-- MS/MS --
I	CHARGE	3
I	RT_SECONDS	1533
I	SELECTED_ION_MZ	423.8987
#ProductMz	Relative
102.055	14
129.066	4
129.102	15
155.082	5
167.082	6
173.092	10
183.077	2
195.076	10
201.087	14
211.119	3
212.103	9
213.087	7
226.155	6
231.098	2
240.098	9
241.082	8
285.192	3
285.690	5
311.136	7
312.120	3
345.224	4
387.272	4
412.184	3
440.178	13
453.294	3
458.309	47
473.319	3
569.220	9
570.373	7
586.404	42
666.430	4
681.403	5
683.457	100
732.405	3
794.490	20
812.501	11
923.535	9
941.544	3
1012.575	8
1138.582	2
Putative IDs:
1. QEAEEPKARVL 0.99
Mods: none
Calculated monoisotopic mass: 1268.6725 Da
Precursor mass error: +1.4 ppm
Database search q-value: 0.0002
Neutral mass: 1268.674 Da
Order not shown by the fragments: Q1-E2, R9-V10
Matched peaks: Imm-E at 102.055, EA-CO internal at 173.092, EA-H2O internal at 183.077, EA internal at 201.087, PK internal at 226.155, b2-H2O at 240.098, b2-NH3 at 241.082, y5-NH3^2 at 285.192, b3-H2O at 311.136, b3-NH3 at 312.120, y3 at 387.272, b4-H2O at 440.178, PKAR internal at 453.294, y4 at 458.309, b5-H2O at 569.220, y5 at 586.404, y6-NH3 at 666.430, y6 at 683.457, y7-H2O at 794.490, y7 at 812.501, y8-H2O at 923.535, y8 at 941.544, y9 at 1012.575, b10 at 1138.582

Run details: Sample organism: Homo sapiens. Take into account that no protease digestion was applied to these peptides. The peptides were measured on Orbitrap Fusion.